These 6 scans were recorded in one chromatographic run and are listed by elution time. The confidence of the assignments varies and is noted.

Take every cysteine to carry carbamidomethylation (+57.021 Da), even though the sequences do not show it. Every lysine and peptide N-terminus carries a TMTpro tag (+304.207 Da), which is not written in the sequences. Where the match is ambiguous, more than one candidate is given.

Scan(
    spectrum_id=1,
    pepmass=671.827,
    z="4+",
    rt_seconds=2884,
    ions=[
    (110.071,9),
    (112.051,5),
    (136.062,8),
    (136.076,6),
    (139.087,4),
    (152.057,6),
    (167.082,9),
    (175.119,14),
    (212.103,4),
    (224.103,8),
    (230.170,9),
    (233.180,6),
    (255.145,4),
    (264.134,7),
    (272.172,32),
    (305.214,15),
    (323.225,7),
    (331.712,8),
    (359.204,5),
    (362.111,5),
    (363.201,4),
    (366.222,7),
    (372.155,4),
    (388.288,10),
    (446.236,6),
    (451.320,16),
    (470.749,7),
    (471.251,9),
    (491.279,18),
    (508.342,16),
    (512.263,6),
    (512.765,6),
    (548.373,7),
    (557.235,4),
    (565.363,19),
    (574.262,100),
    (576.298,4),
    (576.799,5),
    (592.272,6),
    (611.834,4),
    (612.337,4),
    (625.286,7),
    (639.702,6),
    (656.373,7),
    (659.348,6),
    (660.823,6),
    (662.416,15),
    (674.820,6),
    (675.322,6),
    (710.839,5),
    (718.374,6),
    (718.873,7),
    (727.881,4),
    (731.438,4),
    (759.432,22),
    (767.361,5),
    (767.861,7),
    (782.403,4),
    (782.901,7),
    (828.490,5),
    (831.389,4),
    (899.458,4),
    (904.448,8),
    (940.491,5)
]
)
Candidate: ADHRSS(ph)PNVANQPPS(ph)PGGK [good]; alternatively ADHRS(ph)SPNVANQPPS(ph)PGGK [speculative]
Too few site-determining ions to place the modification firmly.
Protein's organism: Homo sapiens
Observed mass: 2683.279 Da
Residues the ladder does not order: A1-D2, H3-N8, A10-N11, P13-S15
Peaks accounted for under the best match:
y1 451.320
y2 508.342
y3 565.363
y4 662.416
y4(2+) 331.712
y7(2+) 512.263
y8(2+) 576.298
y11(2+) 718.374
b2 491.279
b8(2+) 625.286
b9(2+) 674.820
b11(2+) 767.361
b12(2+) 831.389
y5-H3PO4 731.438
y5-H3PO4(2+) 366.222
y6-H3PO4 828.490
b6-H3PO4 940.491
b6-H3PO4(2+) 470.749
b12-H3PO4(2+) 782.403
internal PGG 212.103
internal PPS(ph) 362.111
imm H 110.071
whole tag 305.214
y7(2+) 13C 512.765
y8(2+) 13C 576.799
b9(2+) 13C 675.322
y11(2+) 13C 718.873
b11(2+) 13C 767.861
b12-H3PO4(2+) 13C 782.901

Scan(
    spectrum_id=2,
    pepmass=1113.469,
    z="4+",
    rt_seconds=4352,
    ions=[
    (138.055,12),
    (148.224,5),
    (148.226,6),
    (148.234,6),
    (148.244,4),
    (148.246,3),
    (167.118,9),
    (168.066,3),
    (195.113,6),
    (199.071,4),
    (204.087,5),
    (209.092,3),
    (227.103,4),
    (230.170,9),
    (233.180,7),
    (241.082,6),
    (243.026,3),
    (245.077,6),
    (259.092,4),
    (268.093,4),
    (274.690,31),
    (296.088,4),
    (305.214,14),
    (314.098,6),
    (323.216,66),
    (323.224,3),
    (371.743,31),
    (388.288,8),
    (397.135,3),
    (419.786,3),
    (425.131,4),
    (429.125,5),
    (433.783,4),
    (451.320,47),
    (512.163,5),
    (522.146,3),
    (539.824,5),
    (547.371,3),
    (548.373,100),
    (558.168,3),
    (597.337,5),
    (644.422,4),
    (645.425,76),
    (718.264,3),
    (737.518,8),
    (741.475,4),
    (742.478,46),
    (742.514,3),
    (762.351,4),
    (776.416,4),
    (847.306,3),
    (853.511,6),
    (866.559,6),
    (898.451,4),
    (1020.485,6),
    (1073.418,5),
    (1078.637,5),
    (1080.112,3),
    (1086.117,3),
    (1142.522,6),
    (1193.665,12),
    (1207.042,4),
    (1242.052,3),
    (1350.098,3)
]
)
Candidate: KEPDDSRDEDEDEDESS(ph)EEDS(ph)EDEEPPPK [speculative]; alternatively KEPDDSRDEDEDEDES(ph)SEEDS(ph)EDEEPPPK [speculative]; alternatively KEPDDSRDEDEDEDES(ph)S(ph)EEDSEDEEPPPK [speculative]
Too few site-determining ions to place the modification firmly.
Protein's organism: Homo sapiens
Observed mass: 4449.847 Da
Peaks accounted for under the best match:
y1 451.320
y2 548.373
y2(2+) 274.690
y3 645.425
y3(2+) 323.216
y4 742.478
y4(2+) 371.743
b1 737.518
b2 866.559
b2(2+) 433.783
b4 1078.637
b4(2+) 539.824
b5 1193.665
b5(2+) 597.337
b8(2+) 776.416
b10(2+) 898.451
b12(2+) 1020.485
b14(2+) 1142.522
b15(2+) 1207.042
y5-H2O 853.511
b16-NH3(2+) 1242.052
internal PP-CO 167.118
internal PP 195.113
internal EP-H2O 209.092
internal EP 227.103
internal EE-H2O 241.082
internal DE 245.077
internal EE 259.092
whole tag 305.214

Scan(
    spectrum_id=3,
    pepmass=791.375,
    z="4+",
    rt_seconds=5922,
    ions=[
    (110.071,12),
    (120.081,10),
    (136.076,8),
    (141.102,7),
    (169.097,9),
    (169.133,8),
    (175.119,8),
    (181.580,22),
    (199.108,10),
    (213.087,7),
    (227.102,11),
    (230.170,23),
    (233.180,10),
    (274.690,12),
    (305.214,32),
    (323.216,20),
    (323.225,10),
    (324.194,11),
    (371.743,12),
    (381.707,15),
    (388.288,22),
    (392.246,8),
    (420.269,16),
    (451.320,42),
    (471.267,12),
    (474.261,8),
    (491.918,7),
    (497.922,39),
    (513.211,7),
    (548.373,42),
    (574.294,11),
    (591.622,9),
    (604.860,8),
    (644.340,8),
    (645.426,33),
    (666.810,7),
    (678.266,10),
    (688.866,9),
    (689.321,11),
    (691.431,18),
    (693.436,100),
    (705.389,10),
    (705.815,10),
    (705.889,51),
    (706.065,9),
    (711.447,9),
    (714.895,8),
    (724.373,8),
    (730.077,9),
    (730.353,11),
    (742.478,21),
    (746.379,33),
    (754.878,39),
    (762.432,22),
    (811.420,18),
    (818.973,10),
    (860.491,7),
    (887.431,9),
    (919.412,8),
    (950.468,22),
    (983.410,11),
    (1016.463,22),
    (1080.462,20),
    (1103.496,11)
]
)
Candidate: SLS(ph)KSDSDLLTCSPTEDATM(ox)GSR [tentative]; alternatively SLSKS(ph)DSDLLTCSPTEDATM(ox)GSR [speculative]
Too few site-determining ions to place the modification firmly.
Protein's organism: Homo sapiens
Observed mass: 3161.471 Da
Peaks accounted for under the best match:
y1 175.119
y9 983.410
y10 1080.462
b1 392.246
b8(2+) 754.878
b9(2+) 811.420
y6-CH4SO 574.294
y7-CH4SO 689.321
y9-CH4SO 919.412
y10-CH4SO 1016.463
y11-CH4SO 1103.496
b6-H3PO4(2+) 604.860
b8-H3PO4(2+) 705.889
b9-H3PO4(2+) 762.432
b10-H3PO4(2+) 818.973
whole tag 305.214

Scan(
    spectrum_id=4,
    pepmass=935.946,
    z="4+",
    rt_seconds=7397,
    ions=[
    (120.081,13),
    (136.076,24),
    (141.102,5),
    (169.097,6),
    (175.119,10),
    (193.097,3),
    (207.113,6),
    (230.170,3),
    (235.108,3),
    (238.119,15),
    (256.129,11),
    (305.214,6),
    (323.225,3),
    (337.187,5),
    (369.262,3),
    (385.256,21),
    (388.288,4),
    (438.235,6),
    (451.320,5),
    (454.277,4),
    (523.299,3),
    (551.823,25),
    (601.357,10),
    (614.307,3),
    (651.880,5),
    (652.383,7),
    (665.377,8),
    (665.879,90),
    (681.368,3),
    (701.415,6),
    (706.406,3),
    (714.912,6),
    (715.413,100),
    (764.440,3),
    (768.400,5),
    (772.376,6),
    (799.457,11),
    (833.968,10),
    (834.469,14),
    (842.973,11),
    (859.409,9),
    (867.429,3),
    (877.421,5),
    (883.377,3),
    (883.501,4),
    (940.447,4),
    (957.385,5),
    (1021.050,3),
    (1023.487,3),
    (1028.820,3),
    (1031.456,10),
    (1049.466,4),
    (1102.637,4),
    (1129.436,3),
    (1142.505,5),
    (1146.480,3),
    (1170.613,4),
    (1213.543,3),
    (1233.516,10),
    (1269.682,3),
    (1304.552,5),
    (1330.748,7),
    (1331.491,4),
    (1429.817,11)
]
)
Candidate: KYSDVEVPASVTGYSFASDGDSGTCS(ph)PLR [firm]
Protein's organism: Homo sapiens
Observed mass: 3739.755 Da
Residues the ladder does not order: Y2-D4, P8-A9, V11-A17, S18-D19, G20-D21, S22-S26, P27-L28
Peaks accounted for:
y1 175.119
y3 385.256
y8 957.385
y10 1129.436
y12 1331.491
b1(2+) 369.262
b4 1102.637
b4(2+) 551.823
b5(2+) 601.357
b6 1330.748
b6(2+) 665.879
b7 1429.817
b7(2+) 715.413
b9(2+) 799.457
b10(2+) 842.973
y4-H3PO4 454.277
y5-H3PO4 614.307
y7-H3PO4 772.376
y8-H3PO4 859.409
y10-H3PO4 1031.456
y11-H3PO4 1146.480
y12-H3PO4 1233.516
y13-H3PO4 1304.552
b7-H2O(2+) 706.406
b10-H2O(2+) 833.968
b11-H2O(2+) 883.501
internal PA-CO 141.102
internal PA 169.097
internal SF-CO 207.113
internal SF 235.108
internal PAS-H2O 238.119
internal PAS 256.129
imm F 120.081
imm Y 136.076
whole tag 305.214
b10-H2O(2+) 13C 834.469

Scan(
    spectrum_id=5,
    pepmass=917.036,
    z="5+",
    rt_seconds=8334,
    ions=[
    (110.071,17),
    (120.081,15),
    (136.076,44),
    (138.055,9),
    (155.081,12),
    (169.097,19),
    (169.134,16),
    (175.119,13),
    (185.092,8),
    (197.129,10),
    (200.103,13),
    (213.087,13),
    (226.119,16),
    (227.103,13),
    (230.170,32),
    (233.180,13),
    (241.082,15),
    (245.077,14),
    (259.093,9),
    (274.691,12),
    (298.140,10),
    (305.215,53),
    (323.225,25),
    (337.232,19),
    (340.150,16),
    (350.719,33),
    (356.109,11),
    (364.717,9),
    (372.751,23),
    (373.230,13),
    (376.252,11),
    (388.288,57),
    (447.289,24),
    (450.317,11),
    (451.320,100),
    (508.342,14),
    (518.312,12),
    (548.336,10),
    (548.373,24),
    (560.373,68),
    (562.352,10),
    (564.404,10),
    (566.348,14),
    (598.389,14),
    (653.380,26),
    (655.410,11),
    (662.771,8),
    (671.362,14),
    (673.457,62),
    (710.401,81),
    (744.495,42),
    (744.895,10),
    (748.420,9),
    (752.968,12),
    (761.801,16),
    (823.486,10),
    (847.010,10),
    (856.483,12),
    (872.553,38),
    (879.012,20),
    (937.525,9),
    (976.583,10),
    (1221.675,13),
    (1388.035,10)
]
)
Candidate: AALLAQYADVTDEEDEADEKDDSGATT(ph)MNIGSDK [speculative]; alternatively AALLAQYADVTDEEDEADEKDDS(ph)GATTMNIGSDK [speculative]; alternatively AALLAQYADVT(ph)DEEDEADEKDDSGATTMNIGSDK [speculative]; alternatively AALLAQYADVTDEEDEADEKDDSGAT(ph)TMNIGSDK [speculative]
Too few site-determining ions to place the modification firmly.
Protein's organism: Homo sapiens
Observed mass: 4580.144 Da
Peaks accounted for under the best match:
y1 451.320
y2 566.348
y3 653.380
y4 710.401
y5 823.486
y6 937.525
b1 376.252
b2 447.289
b3 560.373
b4 673.457
b5 744.495
b6 872.553
b9 1221.675
y2-H2O 548.336
internal AQ 200.103
internal EE-H2O 241.082
internal DE 245.077
internal EE 259.093
internal EK 562.352
internal ADEK 748.420
imm Y 136.076
whole tag 305.215

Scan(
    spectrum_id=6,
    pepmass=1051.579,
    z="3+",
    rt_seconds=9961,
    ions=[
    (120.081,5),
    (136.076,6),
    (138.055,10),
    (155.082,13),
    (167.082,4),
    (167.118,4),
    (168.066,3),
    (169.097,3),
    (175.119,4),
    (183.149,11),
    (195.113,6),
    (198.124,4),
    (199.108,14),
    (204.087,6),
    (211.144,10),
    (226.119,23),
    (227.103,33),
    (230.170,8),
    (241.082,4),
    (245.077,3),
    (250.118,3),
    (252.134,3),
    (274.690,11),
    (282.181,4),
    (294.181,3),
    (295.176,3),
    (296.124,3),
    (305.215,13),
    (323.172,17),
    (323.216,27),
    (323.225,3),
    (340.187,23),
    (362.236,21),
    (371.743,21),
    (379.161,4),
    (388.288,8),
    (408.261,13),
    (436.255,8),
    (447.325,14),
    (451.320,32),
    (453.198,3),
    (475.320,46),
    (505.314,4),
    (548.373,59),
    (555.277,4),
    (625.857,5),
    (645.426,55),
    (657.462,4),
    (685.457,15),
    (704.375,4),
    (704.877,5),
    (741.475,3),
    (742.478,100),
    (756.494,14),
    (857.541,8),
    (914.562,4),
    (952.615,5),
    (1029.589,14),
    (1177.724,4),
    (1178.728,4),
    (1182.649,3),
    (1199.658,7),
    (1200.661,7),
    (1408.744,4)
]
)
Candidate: GIPLATGDTS(ph)PEPELLPGAPLPPPK [good]; alternatively GIPLATGDT(ph)SPEPELLPGAPLPPPK [speculative]
Too few site-determining ions to place the modification firmly.
Protein's organism: Homo sapiens
Observed mass: 3151.715 Da
Residues the ladder does not order: P3-L4, T9-L16, P17-A19, P20-L21
Peaks accounted for under the best match:
y1 451.320
y2 548.373
y2(2+) 274.690
y3 645.426
y3(2+) 323.216
y4 742.478
y4(2+) 371.743
y6 952.615
y9 1177.724
b1 362.236
b2 475.320
b4 685.457
b5 756.494
b6 857.541
b7 914.562
b8 1029.589
b10-H3PO4 1199.658
a2 447.325
a4 657.462
internal PG 155.082
internal PP-CO 167.118
internal AP 169.097
internal IP-CO 183.149
internal PP 195.113
internal PE-CO 199.108
internal IP 211.144
internal PGA 226.119
internal PE 227.103
internal PLA 282.181
internal PGAP 323.172
internal PEL 340.187
internal PGAPL 436.255
internal PEPE 453.198
internal PLATGD 555.277
whole tag 305.215
y9 13C 1178.728
b10-H3PO4 13C 1200.661

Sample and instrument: Sample source (organism): Homo sapiens. Proteolysis: trypsin. Note that the data were acquired on Orbitrap Fusion Lumos with HCD fragmentation.